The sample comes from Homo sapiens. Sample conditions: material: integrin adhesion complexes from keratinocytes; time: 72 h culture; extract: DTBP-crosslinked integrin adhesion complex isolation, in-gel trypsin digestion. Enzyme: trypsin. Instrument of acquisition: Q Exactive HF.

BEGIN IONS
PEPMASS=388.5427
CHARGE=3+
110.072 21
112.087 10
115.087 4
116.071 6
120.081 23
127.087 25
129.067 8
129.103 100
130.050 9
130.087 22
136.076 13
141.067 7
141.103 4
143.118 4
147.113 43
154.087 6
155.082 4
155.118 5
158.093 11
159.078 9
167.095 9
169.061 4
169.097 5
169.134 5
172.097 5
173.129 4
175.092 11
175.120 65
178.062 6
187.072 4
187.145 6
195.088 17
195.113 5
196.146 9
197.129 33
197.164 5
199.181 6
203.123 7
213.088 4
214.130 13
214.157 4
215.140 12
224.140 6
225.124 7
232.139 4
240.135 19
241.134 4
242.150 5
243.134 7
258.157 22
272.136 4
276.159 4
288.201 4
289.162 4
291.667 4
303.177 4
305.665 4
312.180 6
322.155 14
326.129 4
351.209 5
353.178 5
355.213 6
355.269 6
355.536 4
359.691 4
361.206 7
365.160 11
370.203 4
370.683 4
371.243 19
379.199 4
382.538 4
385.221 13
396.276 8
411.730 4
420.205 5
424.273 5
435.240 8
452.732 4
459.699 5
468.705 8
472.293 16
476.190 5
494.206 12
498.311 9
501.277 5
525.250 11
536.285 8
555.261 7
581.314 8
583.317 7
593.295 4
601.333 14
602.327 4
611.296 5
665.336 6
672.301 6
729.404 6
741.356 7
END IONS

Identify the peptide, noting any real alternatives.
QLEKETLM(ox)R (99%)

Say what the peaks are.
mz,ion
175.120,y1
322.155,y2
435.240,y3
536.285,y4
665.336,y5
242.150,b2
158.093,y1-17
258.157,y2-64
371.243,y3-64
472.293,y4-64
601.333,y5-64
452.732,y7-18^2
224.140,b2-18
225.124,b2-17
305.665,b5-18^2
214.157,a2
382.538,prec-18^3
112.087,immonium R-17

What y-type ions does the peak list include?
y1, y2, y3, y4 and y5.

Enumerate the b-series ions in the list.
b2.